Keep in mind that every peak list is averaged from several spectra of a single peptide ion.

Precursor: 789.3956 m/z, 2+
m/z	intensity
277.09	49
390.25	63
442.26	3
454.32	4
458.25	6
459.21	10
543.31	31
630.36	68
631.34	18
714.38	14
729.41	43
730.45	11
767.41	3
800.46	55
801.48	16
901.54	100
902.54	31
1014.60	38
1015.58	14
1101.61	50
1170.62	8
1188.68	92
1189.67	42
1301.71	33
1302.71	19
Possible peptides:
1. M[Oxidation]ELSSLTAVSPVDGR (confidence 99%)
PTMs: oxidation on M1; Calculated mass: 1576.7767 Da; From protein: Adenylosuccinate lyase (purB, P0AB89); Protein positions: 1-15; Species: Escherichia coli; Residues whose order the peaks leave open: M1-E2, P11-R15
Peak identities:
b2 277.09
b3 390.25
y9-H2O++ 442.26
b4-H2O 459.21
y5 543.31
y6 630.36
y6 13C 631.34
y7 729.41
y7 13C 730.45
y8 800.46
y8 13C 801.48
y9 901.54
y9 13C 902.54
y10 1014.60
y10 13C 1015.58
y11 1101.61
y12-H2O 1170.62
y12 1188.68
y12 13C 1189.67
y13 1301.71
y13 13C 1302.71

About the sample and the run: Organism(s): Escherichia coli. For these spectra the fragmentation method was HCD. Fragment masses are of low resolution, good to about 0.5 m/z.